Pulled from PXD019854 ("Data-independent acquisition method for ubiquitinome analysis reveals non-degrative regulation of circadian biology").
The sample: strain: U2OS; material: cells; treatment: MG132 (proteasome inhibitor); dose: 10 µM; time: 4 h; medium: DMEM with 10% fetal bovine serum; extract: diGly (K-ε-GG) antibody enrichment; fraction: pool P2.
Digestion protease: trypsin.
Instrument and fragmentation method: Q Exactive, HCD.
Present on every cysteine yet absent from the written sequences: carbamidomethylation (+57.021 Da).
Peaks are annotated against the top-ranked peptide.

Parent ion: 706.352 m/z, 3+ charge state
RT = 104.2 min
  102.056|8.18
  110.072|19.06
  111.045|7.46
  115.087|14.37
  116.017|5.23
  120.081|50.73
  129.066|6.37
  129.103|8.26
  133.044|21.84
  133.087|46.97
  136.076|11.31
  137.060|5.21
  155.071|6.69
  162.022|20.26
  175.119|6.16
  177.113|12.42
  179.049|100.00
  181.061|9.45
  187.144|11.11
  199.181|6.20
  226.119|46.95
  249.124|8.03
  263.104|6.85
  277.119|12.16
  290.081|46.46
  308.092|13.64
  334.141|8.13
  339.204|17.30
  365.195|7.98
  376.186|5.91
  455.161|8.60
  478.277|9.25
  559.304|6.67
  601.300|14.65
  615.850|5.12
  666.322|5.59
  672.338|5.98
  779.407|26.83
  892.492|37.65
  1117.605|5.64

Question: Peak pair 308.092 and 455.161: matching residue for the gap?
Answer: It works out to 147.069, which fits phenylalanine (F) (residue mass 147.068).

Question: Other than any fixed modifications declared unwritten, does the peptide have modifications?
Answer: No modification to report.

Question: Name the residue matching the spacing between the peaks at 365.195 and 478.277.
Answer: Measured gap 113.082 versus residue mass 113.084: a match to leucine or isoleucine (L/I).

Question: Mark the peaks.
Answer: 179.049 [y1], 308.092 [y2], 455.161 [y3], 365.195 [b4], 478.277 [b5], 779.407 [b8], 892.492 [b9], 1117.605 [b11], 559.304 [b11++], 615.850 [b12++], 290.081 [y2-H2O], 226.119 [int(PQ)], 249.124 [int(FE-CO)], 263.104 [int(FD)], 277.119 [int(FE)], 334.141 [int(FDA)], 339.204 [int(IPQ)], 376.186 [int(IFD)], 601.300 [int(PQIFD)], 672.338 [int(PQIFDA)], 102.056 [imm(E)], 110.072 [imm(H)], 120.081 [imm(F)], 133.044 [imm(C(cam))]

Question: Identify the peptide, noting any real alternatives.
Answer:
1) LGGHITAEIPQIFDAVFEC, high

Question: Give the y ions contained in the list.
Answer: y1, y2 and y3.

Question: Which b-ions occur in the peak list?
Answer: b4, b5, b8, b9, b11 and b12.

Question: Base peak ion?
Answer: m/z 179.049 is labelled y1, which refers to the last residue (C), charge 1+.

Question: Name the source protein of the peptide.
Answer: Exportin-1 (XPO1, O14980), residues 811 to 829.